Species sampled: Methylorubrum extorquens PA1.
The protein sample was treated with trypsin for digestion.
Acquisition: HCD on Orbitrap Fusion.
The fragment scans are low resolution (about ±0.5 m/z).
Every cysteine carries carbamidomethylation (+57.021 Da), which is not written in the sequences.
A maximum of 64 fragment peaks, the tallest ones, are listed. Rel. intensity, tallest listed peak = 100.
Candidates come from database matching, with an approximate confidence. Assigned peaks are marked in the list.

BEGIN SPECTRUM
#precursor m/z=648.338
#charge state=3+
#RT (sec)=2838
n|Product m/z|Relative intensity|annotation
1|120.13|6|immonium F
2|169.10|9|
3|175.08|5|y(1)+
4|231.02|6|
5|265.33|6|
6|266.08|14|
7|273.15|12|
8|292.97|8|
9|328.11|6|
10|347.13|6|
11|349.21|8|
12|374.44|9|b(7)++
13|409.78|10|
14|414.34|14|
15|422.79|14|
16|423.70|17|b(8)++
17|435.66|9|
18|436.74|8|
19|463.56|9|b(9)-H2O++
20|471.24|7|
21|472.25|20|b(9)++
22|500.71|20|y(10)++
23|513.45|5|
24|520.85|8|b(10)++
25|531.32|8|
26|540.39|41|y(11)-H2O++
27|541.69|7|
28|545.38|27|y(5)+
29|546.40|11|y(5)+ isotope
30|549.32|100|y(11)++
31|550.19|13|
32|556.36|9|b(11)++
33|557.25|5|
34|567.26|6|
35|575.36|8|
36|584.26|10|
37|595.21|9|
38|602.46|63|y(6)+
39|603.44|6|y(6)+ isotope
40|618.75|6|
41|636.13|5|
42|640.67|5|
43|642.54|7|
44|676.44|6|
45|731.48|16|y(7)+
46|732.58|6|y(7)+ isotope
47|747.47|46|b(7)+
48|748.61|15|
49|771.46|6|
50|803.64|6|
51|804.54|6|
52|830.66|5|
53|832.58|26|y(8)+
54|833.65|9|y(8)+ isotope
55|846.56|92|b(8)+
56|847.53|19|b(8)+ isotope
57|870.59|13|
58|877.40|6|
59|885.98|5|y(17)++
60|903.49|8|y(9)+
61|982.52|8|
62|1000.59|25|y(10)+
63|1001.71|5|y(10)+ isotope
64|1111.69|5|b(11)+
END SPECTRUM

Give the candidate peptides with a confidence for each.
{"ATGVRFDVPPATEGPTTAR": "99%"}

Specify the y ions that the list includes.
y1, y5, y6, y7, y8, y9, y10, y11 and y17.

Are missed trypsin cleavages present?
1 missed: after R5.